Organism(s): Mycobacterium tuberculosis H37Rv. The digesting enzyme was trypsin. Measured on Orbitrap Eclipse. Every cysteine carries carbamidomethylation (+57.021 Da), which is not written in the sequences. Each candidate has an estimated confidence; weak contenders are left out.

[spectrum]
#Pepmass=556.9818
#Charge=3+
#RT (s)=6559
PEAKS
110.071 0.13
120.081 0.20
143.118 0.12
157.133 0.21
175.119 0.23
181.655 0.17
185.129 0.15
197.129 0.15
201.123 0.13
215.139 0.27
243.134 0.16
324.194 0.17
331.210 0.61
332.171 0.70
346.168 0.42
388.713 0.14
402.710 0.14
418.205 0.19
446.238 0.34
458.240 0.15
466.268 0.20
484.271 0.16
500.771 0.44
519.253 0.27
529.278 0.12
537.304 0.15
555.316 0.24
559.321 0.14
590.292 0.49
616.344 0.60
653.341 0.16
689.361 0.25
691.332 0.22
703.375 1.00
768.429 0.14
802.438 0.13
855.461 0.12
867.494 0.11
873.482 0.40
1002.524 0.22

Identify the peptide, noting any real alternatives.
1) ALVGQAVEVLVATGEGR, probability 0.99

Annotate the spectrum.
590.292  y(6)
519.253  y(5)
689.361  y(7)
175.119  y(1)
157.133  a(2)
418.205  y(4)
185.129  b(2)
768.429  b(8)
802.438  y(8)
867.494  b(9)

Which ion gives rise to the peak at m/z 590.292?
The peak at m/z 590.292 is assigned to y(6), which represents the last 6 residues (ATGEGR), charge 1+.

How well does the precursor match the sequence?
Theoretical m/z 556.9808; mass error +1.8 ppm.

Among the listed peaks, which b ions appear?
b2, b8 and b9.